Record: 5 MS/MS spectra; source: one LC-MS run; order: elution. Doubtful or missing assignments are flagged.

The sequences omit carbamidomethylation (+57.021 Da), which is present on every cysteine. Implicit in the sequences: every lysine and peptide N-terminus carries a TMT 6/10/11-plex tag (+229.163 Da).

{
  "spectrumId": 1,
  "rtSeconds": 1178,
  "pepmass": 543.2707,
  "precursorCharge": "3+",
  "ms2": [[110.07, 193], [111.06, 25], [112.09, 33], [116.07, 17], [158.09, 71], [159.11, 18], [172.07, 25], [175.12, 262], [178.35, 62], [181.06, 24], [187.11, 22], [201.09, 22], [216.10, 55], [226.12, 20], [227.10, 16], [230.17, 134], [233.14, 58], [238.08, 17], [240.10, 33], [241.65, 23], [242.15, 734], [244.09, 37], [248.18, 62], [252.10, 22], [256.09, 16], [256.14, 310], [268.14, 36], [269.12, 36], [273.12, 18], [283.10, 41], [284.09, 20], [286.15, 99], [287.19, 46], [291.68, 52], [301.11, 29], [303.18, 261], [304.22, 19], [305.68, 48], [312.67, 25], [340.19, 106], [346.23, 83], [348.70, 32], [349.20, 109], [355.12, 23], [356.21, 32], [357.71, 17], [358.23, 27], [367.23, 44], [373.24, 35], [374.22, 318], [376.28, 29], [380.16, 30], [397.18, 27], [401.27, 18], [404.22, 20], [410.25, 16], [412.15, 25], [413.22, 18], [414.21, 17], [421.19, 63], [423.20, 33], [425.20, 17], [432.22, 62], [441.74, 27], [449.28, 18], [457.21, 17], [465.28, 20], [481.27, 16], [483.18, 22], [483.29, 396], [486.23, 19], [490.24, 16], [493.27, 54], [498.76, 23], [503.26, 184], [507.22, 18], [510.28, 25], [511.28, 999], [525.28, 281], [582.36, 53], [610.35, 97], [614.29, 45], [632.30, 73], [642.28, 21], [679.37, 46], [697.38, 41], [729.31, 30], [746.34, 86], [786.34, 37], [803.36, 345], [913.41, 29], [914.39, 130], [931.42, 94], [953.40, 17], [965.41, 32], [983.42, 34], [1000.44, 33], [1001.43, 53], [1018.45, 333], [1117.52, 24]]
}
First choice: GSHVSQGNEAEQR, 0.99
Calculated mass: 1626.7913 Da
Error: -0.6 ppm
Bond coverage: 12 of 12
Species: Mus musculus
Matched peaks: 110.07 is immonium H, 112.09 is immonium R-NH3, 158.09 is y1-NH3+, 159.11 is VS-CO internal, 172.07 is GN internal, 175.12 is y1+, 187.11 is VS internal, 201.09 is EA internal, 216.10 is SQ internal, 230.17 is cleaved tag, 244.09 is NE internal, 256.14 is b3++, 273.12 is SQG internal, 283.10 is GNE-H2O internal, 286.15 is y2-NH3+, 287.19 is b1+, 301.11 is GNE internal, 303.18 is y2+, 305.68 is b4++, 340.19 is b5-H2O++, 346.23 is a2+, 349.20 is b5++, 356.21 is b2-H2O+, 374.22 is b2+, 404.22 is b6-H2O++, 413.22 is b6++, 414.21 is y3-H2O+, 432.22 is y3+, 441.74 is b7++, 457.21 is y8-H2O++, 483.29 is a3+, 486.23 is y4-NH3+, 490.24 is b8-NH3++, 493.27 is b3-H2O+, 498.76 is b8++, 503.26 is y4+, 511.28 is b3+, 582.36 is a4+, 610.35 is b4+, 614.29 is y5-H2O+, 632.30 is y5+, 679.37 is b5-H2O+, 697.38 is b5+, 729.31 is y6-NH3+, 746.34 is y6+, 786.34 is y7-NH3+, 803.36 is y7+, 913.41 is y8-H2O+, 914.39 is y8-NH3+, 931.42 is y8+, 1000.44 is y9-H2O+, 1001.43 is y9-NH3+, 1018.45 is y9+, 1117.52 is y10+

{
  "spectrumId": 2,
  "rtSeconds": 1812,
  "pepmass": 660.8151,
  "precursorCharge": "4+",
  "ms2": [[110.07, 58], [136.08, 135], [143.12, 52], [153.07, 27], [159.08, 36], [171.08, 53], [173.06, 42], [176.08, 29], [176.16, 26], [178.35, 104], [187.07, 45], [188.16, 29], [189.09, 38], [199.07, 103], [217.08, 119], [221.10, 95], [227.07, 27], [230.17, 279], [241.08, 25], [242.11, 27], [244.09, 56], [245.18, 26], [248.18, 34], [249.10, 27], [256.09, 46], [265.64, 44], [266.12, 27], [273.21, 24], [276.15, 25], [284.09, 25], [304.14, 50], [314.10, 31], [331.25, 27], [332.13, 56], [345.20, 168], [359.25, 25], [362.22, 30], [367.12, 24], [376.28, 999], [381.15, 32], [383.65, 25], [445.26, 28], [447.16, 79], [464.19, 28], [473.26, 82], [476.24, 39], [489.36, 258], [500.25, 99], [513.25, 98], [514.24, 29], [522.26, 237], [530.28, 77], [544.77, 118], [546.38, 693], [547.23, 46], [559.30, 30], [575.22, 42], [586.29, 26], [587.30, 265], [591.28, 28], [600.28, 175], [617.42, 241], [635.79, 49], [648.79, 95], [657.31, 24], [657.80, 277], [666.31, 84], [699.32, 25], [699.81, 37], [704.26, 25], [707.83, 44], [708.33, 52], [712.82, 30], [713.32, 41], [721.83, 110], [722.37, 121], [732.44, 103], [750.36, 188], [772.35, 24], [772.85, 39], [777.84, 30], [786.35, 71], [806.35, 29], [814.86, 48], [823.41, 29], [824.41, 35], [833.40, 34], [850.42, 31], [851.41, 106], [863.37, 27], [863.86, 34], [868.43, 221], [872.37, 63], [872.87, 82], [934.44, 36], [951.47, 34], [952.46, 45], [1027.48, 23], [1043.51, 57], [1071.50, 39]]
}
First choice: DQGGYTM[Oxidation]HQDQEGDTDAGLK, 0.90
Calculated mass: 2639.2175 Da
Error: +5.2 ppm
Bond coverage: 11 of 19
Species: Homo sapiens
Matched peaks: 110.07 is immonium H, 136.08 is immonium Y, 159.08 is EG-CO internal, 173.06 is GD internal, 187.07 is EG internal, 189.09 is DT-CO internal, 199.07 is DT-H2O internal, 217.08 is DT internal, 230.17 is cleaved tag, 244.09 is QD internal, 245.18 is y2++, 266.12 is HQ internal, 345.20 is b1+, 359.25 is y1-NH3+, 376.28 is y1+, 381.15 is HQD internal, 445.26 is a2+, 473.26 is b2+, 489.36 is y2+, 513.25 is b3-NH3+, 530.28 is b3+, 546.38 is y3+, 559.30 is a4+, 587.30 is b4+, 617.42 is y4+, 722.37 is a5+, 732.44 is y5+, 750.36 is b5+, 823.41 is a6+, 833.40 is b6-H2O+, 851.41 is b6+, 934.44 is b7-CH4SO+, 1071.50 is b8-CH4SO+

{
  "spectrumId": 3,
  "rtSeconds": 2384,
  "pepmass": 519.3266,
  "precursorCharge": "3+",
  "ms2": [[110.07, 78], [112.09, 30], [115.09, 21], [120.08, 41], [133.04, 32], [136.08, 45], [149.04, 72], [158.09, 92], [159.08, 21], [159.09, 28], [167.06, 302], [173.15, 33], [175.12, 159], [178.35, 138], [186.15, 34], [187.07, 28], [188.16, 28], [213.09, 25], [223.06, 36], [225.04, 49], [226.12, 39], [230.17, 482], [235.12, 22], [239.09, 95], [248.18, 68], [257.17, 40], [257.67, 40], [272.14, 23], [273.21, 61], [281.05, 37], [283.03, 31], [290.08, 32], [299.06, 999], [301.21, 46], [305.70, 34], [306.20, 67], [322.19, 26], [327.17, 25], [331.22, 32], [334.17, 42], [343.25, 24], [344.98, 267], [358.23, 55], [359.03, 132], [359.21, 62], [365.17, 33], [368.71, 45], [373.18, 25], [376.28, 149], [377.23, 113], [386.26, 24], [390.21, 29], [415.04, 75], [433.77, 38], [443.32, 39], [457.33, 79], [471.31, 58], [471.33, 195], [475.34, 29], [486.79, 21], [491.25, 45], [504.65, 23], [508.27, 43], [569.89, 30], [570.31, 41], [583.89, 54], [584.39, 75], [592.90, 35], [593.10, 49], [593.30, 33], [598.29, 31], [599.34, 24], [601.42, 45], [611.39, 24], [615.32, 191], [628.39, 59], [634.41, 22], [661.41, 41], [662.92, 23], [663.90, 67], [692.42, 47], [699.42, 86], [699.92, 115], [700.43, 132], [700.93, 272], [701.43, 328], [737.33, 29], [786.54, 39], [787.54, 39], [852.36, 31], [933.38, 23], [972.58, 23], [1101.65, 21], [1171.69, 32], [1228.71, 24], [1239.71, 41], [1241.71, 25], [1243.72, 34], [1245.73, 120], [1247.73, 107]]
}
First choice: AGLLKPQTGGR, 0.99
Calculated mass: 1554.9612 Da
Error: -2.0 ppm
Bond coverage: 9 of 10
Species: Homo sapiens
Matched peaks: 112.09 is immonium R-NH3, 158.09 is y1-NH3+, 175.12 is y1+, 230.17 is cleaved tag, 272.14 is y3-NH3+, 273.21 is a1+, 301.21 is b1+, 358.23 is b2+, 373.18 is y4-NH3+, 390.21 is y4+, 443.32 is a3+, 471.31 is b3+, 471.33 is b5++, 486.79 is y7++, 583.89 is b7++, 584.39 is b4+, 598.29 is y6-NH3+, 615.32 is y6+, 628.39 is y10++, 634.41 is b8++, 662.92 is b9++, 972.58 is y7+

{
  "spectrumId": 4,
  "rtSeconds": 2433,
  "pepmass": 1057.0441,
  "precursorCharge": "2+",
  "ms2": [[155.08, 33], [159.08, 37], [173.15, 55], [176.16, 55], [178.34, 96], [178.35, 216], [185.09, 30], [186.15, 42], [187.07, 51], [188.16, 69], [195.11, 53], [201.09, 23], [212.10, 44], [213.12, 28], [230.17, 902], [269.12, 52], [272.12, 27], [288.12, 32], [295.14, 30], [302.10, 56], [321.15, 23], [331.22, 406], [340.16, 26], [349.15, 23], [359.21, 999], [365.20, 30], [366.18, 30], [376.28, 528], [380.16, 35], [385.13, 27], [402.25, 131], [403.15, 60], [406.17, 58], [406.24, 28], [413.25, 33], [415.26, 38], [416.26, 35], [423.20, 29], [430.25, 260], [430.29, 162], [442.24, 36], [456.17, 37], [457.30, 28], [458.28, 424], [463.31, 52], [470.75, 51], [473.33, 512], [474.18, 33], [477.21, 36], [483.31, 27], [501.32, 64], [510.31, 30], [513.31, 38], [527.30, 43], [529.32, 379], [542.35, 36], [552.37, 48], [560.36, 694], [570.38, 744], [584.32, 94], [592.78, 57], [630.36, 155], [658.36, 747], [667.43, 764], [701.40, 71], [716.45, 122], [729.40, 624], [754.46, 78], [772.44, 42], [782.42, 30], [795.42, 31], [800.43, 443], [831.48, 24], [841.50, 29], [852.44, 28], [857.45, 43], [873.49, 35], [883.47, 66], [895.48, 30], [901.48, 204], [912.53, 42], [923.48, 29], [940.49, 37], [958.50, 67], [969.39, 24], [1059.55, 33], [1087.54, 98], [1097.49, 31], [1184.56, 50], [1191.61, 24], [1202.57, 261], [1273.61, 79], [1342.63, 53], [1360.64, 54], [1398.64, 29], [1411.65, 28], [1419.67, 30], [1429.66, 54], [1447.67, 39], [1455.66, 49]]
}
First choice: EAPGPNGATEEDGVPSK, 0.99
Calculated mass: 2112.0741 Da
Error: -0.2 ppm
Bond coverage: 12 of 16
Species: Homo sapiens
Matched peaks: 230.17 is cleaved tag, 269.12 is GPN internal, 272.12 is DGV internal, 302.10 is EDG internal, 331.22 is a1+, 340.16 is PNGA internal, 359.21 is b1+, 366.18 is PGPN internal, 376.28 is y1+, 402.25 is a2+, 423.20 is PGPNG internal, 430.25 is b2+, 463.31 is y2+, 527.30 is b3+, 542.35 is y3-H2O+, 560.36 is y3+, 584.32 is b4+, 716.45 is y5+, 795.42 is b6+, 831.48 is y6+, 852.44 is b7+, 895.48 is a8+, 923.48 is b8+
Likely interfering peptide: EVAEAATGEDASSPPPK [z=2] - 458.28 is b2+, 473.33 is y2+, 529.32 is b3+, 570.38 is y3+, 658.36 is b4+, 667.43 is y4+, 729.40 is b5+, 754.46 is y5+, 800.43 is b6+, 841.50 is y6+, 901.48 is b7+, 912.53 is y7+, 958.50 is b8+, 1087.54 is b9+, 1202.57 is b10+, 1273.61 is b11+, 1360.64 is b12+, 1447.67 is b13+

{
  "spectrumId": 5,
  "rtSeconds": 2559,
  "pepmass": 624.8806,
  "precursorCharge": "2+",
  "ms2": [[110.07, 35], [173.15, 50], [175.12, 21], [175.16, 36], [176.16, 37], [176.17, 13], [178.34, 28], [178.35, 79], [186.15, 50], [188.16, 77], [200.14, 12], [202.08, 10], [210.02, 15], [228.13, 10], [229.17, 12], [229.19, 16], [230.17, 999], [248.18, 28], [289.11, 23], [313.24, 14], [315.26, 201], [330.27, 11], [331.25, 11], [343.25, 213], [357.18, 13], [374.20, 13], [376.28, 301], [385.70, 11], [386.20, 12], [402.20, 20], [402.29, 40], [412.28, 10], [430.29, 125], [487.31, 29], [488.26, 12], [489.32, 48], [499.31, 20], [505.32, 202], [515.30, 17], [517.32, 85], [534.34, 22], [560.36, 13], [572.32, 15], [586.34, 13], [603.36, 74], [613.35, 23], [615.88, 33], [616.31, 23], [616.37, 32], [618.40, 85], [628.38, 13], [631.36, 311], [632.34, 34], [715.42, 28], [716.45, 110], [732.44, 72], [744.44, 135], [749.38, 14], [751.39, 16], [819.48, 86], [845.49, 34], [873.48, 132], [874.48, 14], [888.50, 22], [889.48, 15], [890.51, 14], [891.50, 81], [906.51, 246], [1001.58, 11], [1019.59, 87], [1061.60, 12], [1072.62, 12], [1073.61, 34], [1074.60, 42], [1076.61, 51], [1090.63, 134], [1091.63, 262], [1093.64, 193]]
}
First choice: ISSNLEK, 0.65 / LSSNIEK, 0.35
Leucine and isoleucine cannot be told apart here.
Matched peaks, assuming the first: 200.14 is NL-CO internal, 202.08 is SN internal, 228.13 is NL internal, 230.17 is cleaved tag, 289.11 is SSN internal, 315.26 is a1+, 343.25 is b1+, 357.18 is NLE internal, 376.28 is y1+, 402.20 is SSNL internal, 402.29 is a2+, 412.28 is b2-H2O+, 430.29 is b2+, 487.31 is y2-H2O+, 489.32 is a3+, 499.31 is b3-H2O+, 505.32 is y2+, 517.32 is b3+, 603.36 is a4+, 613.35 is b4-H2O+, 615.88 is precursor-H2O++, 616.37 is precursor-NH3++, 618.40 is y3+, 631.36 is b4+, 715.42 is y4-NH3+, 716.45 is a5+, 732.44 is y4+, 744.44 is b5+, 819.48 is y5+, 845.49 is a6+, 873.48 is b6+, 888.50 is y6-H2O+, 889.48 is y6-NH3+, 906.51 is y6+

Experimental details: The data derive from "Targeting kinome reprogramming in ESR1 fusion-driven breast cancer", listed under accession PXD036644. Organisms in this study: Homo sapiens and Mus musculus. The digesting enzyme was trypsin. Instrument = LTQ Orbitrap; fragmentation = HCD.